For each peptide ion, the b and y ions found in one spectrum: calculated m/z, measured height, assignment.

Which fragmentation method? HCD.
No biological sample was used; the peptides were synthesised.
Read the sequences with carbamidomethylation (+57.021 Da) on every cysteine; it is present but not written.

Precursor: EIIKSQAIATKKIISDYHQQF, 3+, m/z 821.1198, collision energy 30
166.086	23	y(1)
243.134	100	b(2)
294.145	30	y(2)
356.218	23	b(3)
422.203	27	y(3)
528.308	20	b(10)²⁺
559.262	30	y(4)
639.828	17	y(10)²⁺
656.403	50	b(12)²⁺
699.404	13	b(6)
712.945	33	b(13)²⁺
722.326	53	y(5)
769.487	30	b(14)²⁺
789.917	17	y(13)²⁺
837.353	20	y(6)
870.517	23	b(16)²⁺
883.525	23	b(8)
924.385	53	y(7)
989.523	73	y(17)²⁺
1020.578	23	b(18)²⁺
1053.571	50	y(18)²⁺
1055.609	20	b(10)
1110.113	20	y(19)²⁺
1150.553	53	y(9)
1183.704	17	b(11)
1278.648	27	y(10)

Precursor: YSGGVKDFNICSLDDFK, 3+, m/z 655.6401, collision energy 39
147.113	66	y(1)
251.103	22	b(2)
294.181	100	y(2)
365.146	8	b(4)
409.208	34	y(3)
464.214	10	b(5)
524.235	40	y(4)
592.309	10	b(6)
637.319	20	y(5)
707.336	17	b(7)
724.351	45	y(6)
854.404	12	b(8)
884.382	38	y(7)
968.447	29	b(9)
997.466	11	y(8)
1111.509	5	y(9)
1258.577	5	y(10)
1373.604	6	y(11)

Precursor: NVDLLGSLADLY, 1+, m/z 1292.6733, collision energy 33
214.119	37	b(2)
295.165	3	y(2)
329.146	100	b(3)
410.192	2	y(3)
442.230	93	b(4)
481.229	3	y(4)
555.314	37	b(5)
594.313	4	y(5)
612.335	19	b(6)
681.345	32	y(6)
699.367	32	b(7)
812.451	13	b(8)
883.488	11	b(9)
998.515	9	b(10)
1111.599	3	b(11)

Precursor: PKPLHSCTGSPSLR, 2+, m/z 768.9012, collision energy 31
175.119	3	y(1)
226.155	9	b(2)
436.292	2	b(4)
472.288	3	y(4)
551.259	24	y(10)²⁺
573.351	4	b(5)
607.801	3	y(11)²⁺
616.341	3	y(6)
656.327	100	y(12)²⁺
717.389	3	y(7)
720.375	12	y(13)²⁺
877.420	7	y(8)
964.452	23	y(9)
1101.511	14	y(10)
1214.595	3	y(11)
1311.647	19	y(12)

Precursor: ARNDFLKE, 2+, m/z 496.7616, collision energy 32
148.060	8	y(1)
228.146	3	b(2)
229.111	2	b(4)²⁺
276.155	33	y(2)
342.188	1	b(3)
389.239	2	y(3)
457.215	62	b(4)
536.308	2	y(4)
604.284	87	b(5)
717.368	100	b(6)
765.378	1	y(6)
845.463	8	b(7)

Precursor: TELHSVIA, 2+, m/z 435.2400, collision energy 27
203.139	43	y(2)
231.098	9	b(2)
284.640	3	b(5)²⁺
334.174	13	b(6)²⁺
390.716	3	b(7)²⁺
481.241	12	b(4)
568.273	22	b(5)
667.341	100	b(6)
780.425	23	b(7)

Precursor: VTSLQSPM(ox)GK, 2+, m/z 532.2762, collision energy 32
147.113	3	y(1)
201.123	67	b(2)
204.134	8	y(2)
268.131	1	y(5)²⁺
288.155	7	b(3)
332.160	5	y(6)²⁺
351.170	6	y(3)
388.702	6	y(7)²⁺
401.239	3	b(4)
432.218	3	y(8)²⁺
448.222	69	y(4)
482.742	6	y(9)²⁺
529.298	2	b(5)
535.254	85	y(5)
663.313	57	y(6)
776.397	27	y(7)
863.429	100	y(8)
964.477	26	y(9)